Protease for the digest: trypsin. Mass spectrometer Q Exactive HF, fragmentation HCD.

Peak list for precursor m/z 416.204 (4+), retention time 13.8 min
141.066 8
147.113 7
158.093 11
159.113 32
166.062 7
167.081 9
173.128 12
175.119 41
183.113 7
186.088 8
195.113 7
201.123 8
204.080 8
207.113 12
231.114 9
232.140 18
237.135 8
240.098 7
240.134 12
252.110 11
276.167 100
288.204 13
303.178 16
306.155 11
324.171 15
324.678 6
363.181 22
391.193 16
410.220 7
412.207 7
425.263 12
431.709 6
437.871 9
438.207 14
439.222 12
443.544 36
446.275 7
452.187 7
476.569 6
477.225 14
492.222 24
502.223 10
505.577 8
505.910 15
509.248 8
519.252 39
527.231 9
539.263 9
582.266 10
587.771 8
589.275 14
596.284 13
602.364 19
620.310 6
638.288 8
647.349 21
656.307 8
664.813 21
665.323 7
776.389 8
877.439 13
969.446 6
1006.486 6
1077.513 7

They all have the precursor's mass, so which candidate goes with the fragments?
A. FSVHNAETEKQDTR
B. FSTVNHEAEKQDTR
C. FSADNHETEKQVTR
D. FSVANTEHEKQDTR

Candidate A.

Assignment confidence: 99%
Assigned peaks: 158.09 y1-NH3 | 175.12 y1 | 186.09 internal-NA | 207.11 a2 | 237.14 internal-VH | 252.11 internal-HN | 276.17 y2 | 391.19 y3 | 438.21 internal-SVHN | 439.22 y7++ | 443.54 y11+++ | 452.19 internal-HNAE | 476.57 y12+++ | 502.22 y4-NH3 | 505.58 y13+++ | 519.25 y4 | 539.26 y9++ | 587.77 y10-NH3++ | 596.28 y10++ | 647.35 y5 | 664.81 y11++ | 776.39 y6 | 877.44 y7 | 1006.49 y8 | 1077.51 y9